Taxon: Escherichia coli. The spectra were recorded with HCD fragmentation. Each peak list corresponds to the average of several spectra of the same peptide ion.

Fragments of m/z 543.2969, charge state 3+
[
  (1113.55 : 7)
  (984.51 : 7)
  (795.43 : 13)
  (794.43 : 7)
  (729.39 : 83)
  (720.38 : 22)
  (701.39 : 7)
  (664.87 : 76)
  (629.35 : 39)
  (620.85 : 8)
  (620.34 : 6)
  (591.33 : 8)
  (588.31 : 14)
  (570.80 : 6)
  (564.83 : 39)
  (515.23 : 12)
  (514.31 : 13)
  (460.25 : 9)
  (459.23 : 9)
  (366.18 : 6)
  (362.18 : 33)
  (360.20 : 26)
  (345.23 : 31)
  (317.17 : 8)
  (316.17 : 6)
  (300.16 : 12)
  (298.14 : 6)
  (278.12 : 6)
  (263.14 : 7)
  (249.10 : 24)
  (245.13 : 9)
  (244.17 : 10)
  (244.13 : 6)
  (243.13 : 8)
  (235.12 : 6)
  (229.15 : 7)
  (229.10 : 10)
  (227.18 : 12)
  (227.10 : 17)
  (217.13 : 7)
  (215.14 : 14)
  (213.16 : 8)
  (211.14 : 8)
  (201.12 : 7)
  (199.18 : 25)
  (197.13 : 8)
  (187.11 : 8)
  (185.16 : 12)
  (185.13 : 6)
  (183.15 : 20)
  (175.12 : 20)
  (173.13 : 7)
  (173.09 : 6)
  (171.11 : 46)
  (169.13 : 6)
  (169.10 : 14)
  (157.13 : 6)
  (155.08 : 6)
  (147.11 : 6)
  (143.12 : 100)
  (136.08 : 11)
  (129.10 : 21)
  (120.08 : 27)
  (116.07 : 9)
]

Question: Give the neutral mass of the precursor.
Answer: Neutral mass = 3 × (m/z − 1.00728) = 1626.869 Da.

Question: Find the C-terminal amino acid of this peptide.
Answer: R = arginine.

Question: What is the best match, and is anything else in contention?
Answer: GLEAETGRLLQDVAR (99%)

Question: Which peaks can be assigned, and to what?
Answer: {"a2": 143.12, "b2": 171.11, "y1": 175.12, "int. LL-CO": 199.18, "int. LE-CO": 215.14, "int. LL": 227.18, "int. LE": 243.13, "b3": 300.16, "y3": 345.23, "y4": 460.25, "y9^2": 514.31, "y10^2": 564.83, "y5": 588.31, "y11-H2O^2": 620.34, "y11-H2O^2+i": 620.85, "y11^2": 629.35, "y12^2": 664.87, "y6": 701.39, "y13-H2O^2": 720.38, "y13^2": 729.39}

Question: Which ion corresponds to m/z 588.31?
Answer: Peak m/z 588.31 -> y5: the last 5 residues (QDVAR), charge 1+.

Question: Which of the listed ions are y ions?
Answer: y1, y3, y4, y5, y6, y9, y10, y11, y12 and y13.